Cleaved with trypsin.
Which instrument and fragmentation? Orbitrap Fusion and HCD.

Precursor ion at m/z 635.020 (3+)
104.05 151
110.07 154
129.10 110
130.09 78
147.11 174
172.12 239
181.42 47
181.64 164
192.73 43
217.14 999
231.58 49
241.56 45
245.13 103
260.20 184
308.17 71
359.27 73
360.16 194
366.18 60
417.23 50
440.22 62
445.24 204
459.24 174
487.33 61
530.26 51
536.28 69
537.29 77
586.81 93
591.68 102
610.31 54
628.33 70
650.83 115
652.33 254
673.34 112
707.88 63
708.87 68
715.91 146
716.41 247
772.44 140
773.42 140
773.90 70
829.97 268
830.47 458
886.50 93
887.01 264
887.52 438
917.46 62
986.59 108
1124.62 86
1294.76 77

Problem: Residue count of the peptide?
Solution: Residue count: 17.

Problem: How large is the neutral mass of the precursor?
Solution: With 1.00728 as the proton mass, (m/z − 1.00728) × 3 = 1902.038 Da.

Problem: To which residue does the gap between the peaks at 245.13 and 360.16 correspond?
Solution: The two peaks differ by 115.03; this matches aspartate (D), residue mass 115.03.

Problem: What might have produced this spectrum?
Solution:
1) MIDLHGLHVSEALQVLK, 0.99

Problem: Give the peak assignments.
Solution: 104.05 [imm. M], 110.07 [imm. H], 129.10 [y(1)-H2O], 130.09 [y(1)-NH3], 147.11 [y(1)], 217.14 [a(2)], 245.13 [b(2)], 260.20 [y(2)], 308.17 [internal LHG], 359.27 [y(3)], 360.16 [b(3)], 366.18 [internal DLH], 459.24 [b(8)^2], 487.33 [y(4)], 610.31 [b(5)], 652.33 [b(12)^2], 708.87 [b(13)^2], 715.91 [y(13)^2], 716.41 [y(13)^2 M+1], 829.97 [y(15)^2], 830.47 [y(15)^2 M+1], 887.52 [y(8)], 917.46 [b(8)], 986.59 [y(9)]